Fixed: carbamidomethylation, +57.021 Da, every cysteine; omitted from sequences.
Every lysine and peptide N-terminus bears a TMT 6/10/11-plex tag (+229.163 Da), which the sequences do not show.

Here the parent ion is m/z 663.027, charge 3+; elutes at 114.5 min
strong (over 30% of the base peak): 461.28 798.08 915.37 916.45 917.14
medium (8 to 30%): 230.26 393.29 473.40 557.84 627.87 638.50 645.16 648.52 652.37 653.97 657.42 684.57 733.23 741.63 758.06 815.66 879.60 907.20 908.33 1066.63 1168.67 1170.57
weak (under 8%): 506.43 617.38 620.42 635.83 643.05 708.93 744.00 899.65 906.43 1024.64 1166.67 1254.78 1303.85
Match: YLNIFGESQPNPK with a sodium ion in place of a proton (+21.982 Da) (unlocalised) - 0.90
Protein: Electrogenic aspartate/glutamate antiporter SLC25A13, mitochondrial (Slc25a13, Q9QXX4); Position in protein: 44-56
Assignments: b1 = 393.29; y2 = 473.40; b2 = 506.43; b3 = 620.42; y9(2+) = 627.87; b9(2+) = 652.37; p-18(3+) = 657.42; y4 or y10(2+) = 684.57; y11(2+) = 741.63; b11(2+) = 758.06; y12(2+) = 798.08; y6 = 899.65; y9 = 1254.78; b9 = 1303.85

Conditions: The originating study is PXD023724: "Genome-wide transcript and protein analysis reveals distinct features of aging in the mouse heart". The sample is from Mus musculus. Recorded for this sample: strain: Diversity Outbred; material: heart; mixed in run: 10 mice of ages 6, 12 and 18 months, both sexes. Protein digestion was performed with trypsin. Recorded with CID fragmentation (instrument: Orbitrap Fusion). Fragment tolerance: 0.5 m/z.